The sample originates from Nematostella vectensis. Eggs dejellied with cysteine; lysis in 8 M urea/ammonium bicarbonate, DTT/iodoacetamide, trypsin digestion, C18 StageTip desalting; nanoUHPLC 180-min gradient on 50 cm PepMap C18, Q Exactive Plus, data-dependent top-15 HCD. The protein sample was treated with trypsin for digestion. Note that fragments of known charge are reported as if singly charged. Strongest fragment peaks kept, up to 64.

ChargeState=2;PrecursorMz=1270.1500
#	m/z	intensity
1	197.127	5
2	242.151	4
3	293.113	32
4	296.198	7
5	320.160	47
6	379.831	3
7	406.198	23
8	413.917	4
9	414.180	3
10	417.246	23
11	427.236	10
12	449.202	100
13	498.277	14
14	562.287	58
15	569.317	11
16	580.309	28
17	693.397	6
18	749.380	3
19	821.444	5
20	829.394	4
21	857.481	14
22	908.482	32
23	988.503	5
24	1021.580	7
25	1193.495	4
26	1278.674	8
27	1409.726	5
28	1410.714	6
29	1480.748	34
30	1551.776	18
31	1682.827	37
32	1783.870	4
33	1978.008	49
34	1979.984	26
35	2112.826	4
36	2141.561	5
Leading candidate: (carb)-LYELPVVMAAMEQLSQIYGNVK (confidence 85%) or none of these (confidence 15%)
Formula: C114H183N27O34S2; Calculated monoisotopic mass: 2538.2862 Da; Intensity explained: 88%; Bonds covered: 14 of 21; Protein match: Perilipin (NEMVEDRAFT_v1g237612, A7SZB9); Measured neutral mass: 2538.285 Da; Stretches of unproven order: L1-Y2, P5-V7, E12-Q13, G19-K22
Marked peaks: 417.246: y4, 580.309: y5, 693.397: y6, 821.444: y7, 908.482: y8, 1021.580: y9, 1278.674: y11, 1409.726: y12, 1480.748: y13, 1551.776: y14, 1682.827: y15, 1978.008: y18, 320.160: b2, 449.202: b3, 562.287: b4, 857.481: b7, 988.503: b8, 197.127: internal PV, 242.151: internal QL, 293.113: internal YE, 296.198: internal PVV, 406.198: internal YEL, 427.236: internal PVVM, 498.277: internal PVVMA